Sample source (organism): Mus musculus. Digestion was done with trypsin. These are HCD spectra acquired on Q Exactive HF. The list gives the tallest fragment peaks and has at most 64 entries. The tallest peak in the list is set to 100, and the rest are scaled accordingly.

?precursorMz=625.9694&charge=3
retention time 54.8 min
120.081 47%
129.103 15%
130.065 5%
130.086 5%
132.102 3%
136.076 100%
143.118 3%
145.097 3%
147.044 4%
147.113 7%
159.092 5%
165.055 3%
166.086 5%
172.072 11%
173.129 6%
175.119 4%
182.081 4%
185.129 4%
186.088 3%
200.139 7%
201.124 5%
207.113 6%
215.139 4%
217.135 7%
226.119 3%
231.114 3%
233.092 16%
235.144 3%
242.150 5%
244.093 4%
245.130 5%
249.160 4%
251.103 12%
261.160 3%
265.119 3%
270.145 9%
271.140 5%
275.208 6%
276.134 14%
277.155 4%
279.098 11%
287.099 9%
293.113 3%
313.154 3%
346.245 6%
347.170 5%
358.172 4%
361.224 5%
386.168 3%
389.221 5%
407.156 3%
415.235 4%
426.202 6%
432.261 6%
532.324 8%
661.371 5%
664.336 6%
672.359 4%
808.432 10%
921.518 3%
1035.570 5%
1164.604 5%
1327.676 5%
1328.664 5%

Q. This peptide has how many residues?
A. Its length is 15 residues.

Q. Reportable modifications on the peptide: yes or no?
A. Nope.

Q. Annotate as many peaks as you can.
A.
147.113	y1
275.208	y2
346.245	y3
532.324	y4
661.371	y5
808.432	y6
921.518	y7
1035.570	y8
1164.604	y9
1327.676	y10
664.336	y10^2+
279.098	b2
129.103	y1-H2O
130.086	y1-NH3
251.103	a2
172.072	internal GN
200.139	internal AK
244.093	internal EN
261.160	internal LF
265.119	internal YE-CO
271.140	internal GNV
287.099	internal DGN
293.113	internal YE
386.168	internal DGNV
407.156	internal YEN
120.081	Imm-F
136.076	Imm-Y
159.092	Imm-W

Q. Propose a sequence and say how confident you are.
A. YDGNVYENLFEWAKK
ID confidence: 99%

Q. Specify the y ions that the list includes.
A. y1, y2, y3, y4, y5, y6, y7, y8, y9 and y10.

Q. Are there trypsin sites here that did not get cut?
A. Yes; the enzyme missed 1, after K14.

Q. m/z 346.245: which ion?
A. m/z 346.245: y3, the last 3 residues (AKK), charge 1+.

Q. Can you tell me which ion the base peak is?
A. At m/z 136.076: Imm-Y, corresponding to the immonium ion of tyrosine.